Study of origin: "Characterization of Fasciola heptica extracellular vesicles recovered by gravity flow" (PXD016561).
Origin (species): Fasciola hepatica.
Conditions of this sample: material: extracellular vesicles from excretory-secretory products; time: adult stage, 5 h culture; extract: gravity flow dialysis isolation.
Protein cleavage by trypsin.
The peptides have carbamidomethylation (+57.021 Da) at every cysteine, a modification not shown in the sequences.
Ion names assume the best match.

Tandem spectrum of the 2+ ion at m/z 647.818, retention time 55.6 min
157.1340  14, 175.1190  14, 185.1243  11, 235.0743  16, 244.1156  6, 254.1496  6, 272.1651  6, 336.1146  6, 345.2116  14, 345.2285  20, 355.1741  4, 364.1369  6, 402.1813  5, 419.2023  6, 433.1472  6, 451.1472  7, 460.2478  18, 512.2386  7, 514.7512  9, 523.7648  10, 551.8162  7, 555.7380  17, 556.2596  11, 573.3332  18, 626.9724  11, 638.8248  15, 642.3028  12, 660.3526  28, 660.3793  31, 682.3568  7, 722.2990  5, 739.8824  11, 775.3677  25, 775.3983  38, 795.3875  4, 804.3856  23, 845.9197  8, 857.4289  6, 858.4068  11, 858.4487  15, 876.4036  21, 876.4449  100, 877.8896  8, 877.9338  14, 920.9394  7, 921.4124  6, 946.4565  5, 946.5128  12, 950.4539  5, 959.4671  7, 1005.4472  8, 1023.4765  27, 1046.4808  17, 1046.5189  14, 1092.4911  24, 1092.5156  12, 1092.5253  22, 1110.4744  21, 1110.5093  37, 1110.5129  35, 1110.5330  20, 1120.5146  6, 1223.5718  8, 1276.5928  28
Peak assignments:
mz,ion
175.1190,y1 +R
345.2285,y3 +GL
460.2478,y4 +D
573.3332,y5 +I
660.3793,y6 +S
775.3983,y7 +D
876.4449,y8 +T
1023.4765,y9 +M[Oxidation]
512.2386,y9^2+
1110.5093,y10 +S
1223.5718,y11 +L
272.1651,b3 +ALS
419.2023,b4 +M[Oxidation]
722.2990,b7 +TDS
1120.5146,b11
858.4487,y8-H2O
1005.4472,y9-H2O
1092.4911,y10-H2O
254.1496,b3-H2O
157.1340,a2
1092.5253,a11
638.8248,precursor-H2O^2+
235.0743,internal-SM[Oxidation]
451.1472,internal-SM[Oxidation]TD
Candidate sequences:
  ALSM[Oxidation]TDSIDGLR	very strong
Chemical formula: C52H91N15O21S | Share of listed intensity explained: 49% | Cleavages seen: 10 of 11 | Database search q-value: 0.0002 | Measured neutral mass: 1293.621 Da | Stretches of unproven order: G10-L11